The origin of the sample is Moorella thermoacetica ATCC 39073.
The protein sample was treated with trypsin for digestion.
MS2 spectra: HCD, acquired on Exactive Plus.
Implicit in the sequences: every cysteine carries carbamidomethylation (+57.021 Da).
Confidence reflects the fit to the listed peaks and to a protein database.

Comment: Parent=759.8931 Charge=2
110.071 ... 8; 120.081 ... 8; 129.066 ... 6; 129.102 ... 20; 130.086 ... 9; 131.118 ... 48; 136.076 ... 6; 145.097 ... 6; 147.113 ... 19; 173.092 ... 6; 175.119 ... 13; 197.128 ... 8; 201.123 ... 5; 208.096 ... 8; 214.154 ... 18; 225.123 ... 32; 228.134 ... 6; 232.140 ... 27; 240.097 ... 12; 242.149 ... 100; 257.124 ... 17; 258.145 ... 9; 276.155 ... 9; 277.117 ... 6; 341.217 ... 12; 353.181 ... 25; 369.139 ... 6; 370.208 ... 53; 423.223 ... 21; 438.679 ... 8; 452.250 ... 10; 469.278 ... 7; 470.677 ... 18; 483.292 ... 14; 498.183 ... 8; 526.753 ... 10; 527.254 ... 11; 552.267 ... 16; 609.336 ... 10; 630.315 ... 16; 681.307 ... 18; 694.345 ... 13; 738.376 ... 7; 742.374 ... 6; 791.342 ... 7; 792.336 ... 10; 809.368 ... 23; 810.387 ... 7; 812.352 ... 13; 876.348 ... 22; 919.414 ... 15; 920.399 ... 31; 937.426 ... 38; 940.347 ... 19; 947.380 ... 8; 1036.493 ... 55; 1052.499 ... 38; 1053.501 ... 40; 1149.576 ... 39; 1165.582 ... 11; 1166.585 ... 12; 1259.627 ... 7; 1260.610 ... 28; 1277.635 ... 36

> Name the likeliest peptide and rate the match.
  LQQLVQQEEFEK (high)

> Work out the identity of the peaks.
* 147.113 = y1
* 276.155 = y2
* 423.223 = y3
* 552.267 = y4
* 681.307 = y5
* 809.368 = y6
* 937.426 = y7
* 1036.493 = y8
* 1149.576 = y9
* 1277.635 = y10
* 242.149 = b2
* 370.208 = b3
* 483.292 = b4
* 129.102 = y1-H2O
* 130.086 = y1-NH3
* 258.145 = y2-H2O
* 792.336 = y6-NH3
* 919.414 = y7-H2O
* 920.399 = y7-NH3
* 1259.627 = y10-H2O
* 1260.610 = y10-NH3
* 630.315 = y10-H2O 2+
* 694.345 = y11-H2O 2+
* 225.123 = b2-NH3
* 353.181 = b3-NH3
* 214.154 = a2
* 228.134 = int VQ
* 257.124 = int QQ
* 277.117 = int EF
* 341.217 = int QLV
* 469.278 = int QQLV
* 120.081 = immonium F
Probably mixed in: TALSHVEAGADIVAPSDM(ox)M(ox)DGR, charge 3, m/z 759.02; its peaks: b2 173.092, y1 175.119, y2 232.140, b6 609.336, b7 738.376, y8 940.347, b11 1052.499, b12 1165.582